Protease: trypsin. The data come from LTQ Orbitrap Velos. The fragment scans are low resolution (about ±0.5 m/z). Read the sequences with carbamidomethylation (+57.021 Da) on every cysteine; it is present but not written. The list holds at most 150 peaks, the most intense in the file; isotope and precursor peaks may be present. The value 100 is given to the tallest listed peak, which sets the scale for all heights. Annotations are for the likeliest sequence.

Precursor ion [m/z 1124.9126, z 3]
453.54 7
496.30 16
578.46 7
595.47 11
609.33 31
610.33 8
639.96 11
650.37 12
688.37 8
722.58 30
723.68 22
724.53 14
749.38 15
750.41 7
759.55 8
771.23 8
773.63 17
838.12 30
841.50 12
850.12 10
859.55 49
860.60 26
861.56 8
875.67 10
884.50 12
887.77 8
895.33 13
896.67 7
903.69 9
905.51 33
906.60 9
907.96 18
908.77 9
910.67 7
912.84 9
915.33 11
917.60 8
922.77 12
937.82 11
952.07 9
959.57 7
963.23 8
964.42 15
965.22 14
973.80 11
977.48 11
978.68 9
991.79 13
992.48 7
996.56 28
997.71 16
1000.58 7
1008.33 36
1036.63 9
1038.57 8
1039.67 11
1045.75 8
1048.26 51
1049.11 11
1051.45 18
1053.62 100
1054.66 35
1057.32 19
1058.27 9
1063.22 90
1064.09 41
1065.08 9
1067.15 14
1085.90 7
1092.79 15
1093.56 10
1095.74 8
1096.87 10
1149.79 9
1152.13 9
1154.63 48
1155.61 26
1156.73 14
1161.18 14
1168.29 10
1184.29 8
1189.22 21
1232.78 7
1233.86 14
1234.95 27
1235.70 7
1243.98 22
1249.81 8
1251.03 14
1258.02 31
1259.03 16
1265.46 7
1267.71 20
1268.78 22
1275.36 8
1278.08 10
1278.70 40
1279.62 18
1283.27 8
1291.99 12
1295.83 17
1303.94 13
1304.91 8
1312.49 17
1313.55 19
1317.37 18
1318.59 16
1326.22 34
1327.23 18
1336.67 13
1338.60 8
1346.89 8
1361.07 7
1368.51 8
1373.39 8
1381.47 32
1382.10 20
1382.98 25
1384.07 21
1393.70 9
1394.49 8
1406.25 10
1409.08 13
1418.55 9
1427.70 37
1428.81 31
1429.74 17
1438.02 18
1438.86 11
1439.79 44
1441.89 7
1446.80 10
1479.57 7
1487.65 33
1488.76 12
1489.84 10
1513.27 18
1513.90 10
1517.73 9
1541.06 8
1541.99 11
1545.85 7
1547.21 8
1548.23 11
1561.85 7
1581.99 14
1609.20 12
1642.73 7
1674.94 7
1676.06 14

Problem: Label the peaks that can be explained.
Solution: y(4)+ = 496.30; y(5)+ = 609.33; y(6)+ = 722.58; y(7)+ = 859.55; y(8)+ = 996.56; y(9)+ = 1053.62; y(10)+ = 1154.63; y(11)+ = 1267.71; y(12)+ = 1427.70; y(15)++ = 850.12; y(19)++ = 1048.26; y(24)++ = 1381.47; y(25)++ = 1438.02; y(26)++ = 1487.65; y(28)+++ = 1063.22; b(7)+ = 749.38; b(8)+ = 905.51; b(11)+ = 1278.70; b(11)++ = 639.96; b(12)++ = 688.37; b(13)+ = 1446.80; b(14)+ = 1545.85; b(14)++ = 773.63; b(15)+ = 1674.94; b(15)++ = 838.12; b(18)++ = 973.80; b(22)++ = 1189.22; b(23)++ = 1258.02; b(24)++ = 1326.22; b(25)++ = 1382.98; y(5)+ iso1 = 610.33; b(7)+ iso1 = 750.41; y(7)+ iso1 = 860.60; b(8)+ iso1 = 906.60; y(8)+ iso1 = 997.71; y(9)+ iso1 = 1054.66; y(10)+ iso1 = 1155.61; b(11)+ iso1 = 1279.62; y(12)+ iso1 = 1428.81

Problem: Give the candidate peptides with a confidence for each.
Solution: ADNVVLHRPFEPAVEGTLCLTGHHLIFSSR [almost certain]

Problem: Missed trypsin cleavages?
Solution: It has none.

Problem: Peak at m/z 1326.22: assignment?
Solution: m/z 1326.22: b(24)++, the first 24 residues (ADNVVLHRPFEPAVEGTLCLTGHH), charge 2+.

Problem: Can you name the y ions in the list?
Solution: y4, y5, y6, y7, y8, y9, y10, y11, y12, y15, y19, y24, y25, y26 and y28.

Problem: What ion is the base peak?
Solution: What appears at m/z 1053.62 is y(9)+, namely the last 9 residues (GHHLIFSSR), charge 1+.